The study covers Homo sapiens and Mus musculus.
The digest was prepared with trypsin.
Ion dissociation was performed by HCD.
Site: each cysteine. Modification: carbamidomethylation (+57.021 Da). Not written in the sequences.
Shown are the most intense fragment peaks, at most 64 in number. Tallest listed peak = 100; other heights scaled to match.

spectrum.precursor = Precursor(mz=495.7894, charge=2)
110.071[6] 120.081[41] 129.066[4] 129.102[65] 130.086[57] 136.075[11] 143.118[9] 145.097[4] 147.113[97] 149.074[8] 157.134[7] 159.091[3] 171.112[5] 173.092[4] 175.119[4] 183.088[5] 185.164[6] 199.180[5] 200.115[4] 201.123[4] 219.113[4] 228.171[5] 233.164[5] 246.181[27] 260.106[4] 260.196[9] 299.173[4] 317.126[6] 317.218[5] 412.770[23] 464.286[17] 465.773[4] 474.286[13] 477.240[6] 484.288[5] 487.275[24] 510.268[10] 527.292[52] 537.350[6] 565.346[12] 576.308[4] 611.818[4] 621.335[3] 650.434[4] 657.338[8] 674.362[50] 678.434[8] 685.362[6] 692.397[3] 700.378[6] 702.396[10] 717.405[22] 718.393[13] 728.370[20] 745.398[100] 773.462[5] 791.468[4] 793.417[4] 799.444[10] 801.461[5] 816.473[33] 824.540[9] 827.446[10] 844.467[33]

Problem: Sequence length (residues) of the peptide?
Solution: It contains 8 residues.

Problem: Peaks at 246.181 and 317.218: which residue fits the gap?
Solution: A gap of 71.037 fits alanine (A), residue mass 71.037.

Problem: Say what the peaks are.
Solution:
b6: 745.40
y1: 147.11
y1-H2O: 129.10
y1-NH3: 130.09
b4: 527.29
b5: 674.36
imm F: 120.08
b7: 844.47
a7: 816.47
y2: 246.18
precursor-NH3 2+: 487.28
a6: 717.41
b6-NH3: 728.37
y4: 464.29
b7-NH3: 827.45
b4-NH3: 510.27
internal AV-CO: 143.12
b5-NH3: 657.34
internal AV: 171.11
y2-H2O: 228.17
y3: 317.22
y7-H2O: 773.46
internal FA: 219.11
y7: 791.47
b1: 200.12
y6: 692.40

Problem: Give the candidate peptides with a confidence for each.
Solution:
1) [+43.0058]-RVIDFAVK	0.90

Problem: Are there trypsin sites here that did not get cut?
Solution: The enzyme failed to cut after R1, giving a count of 1.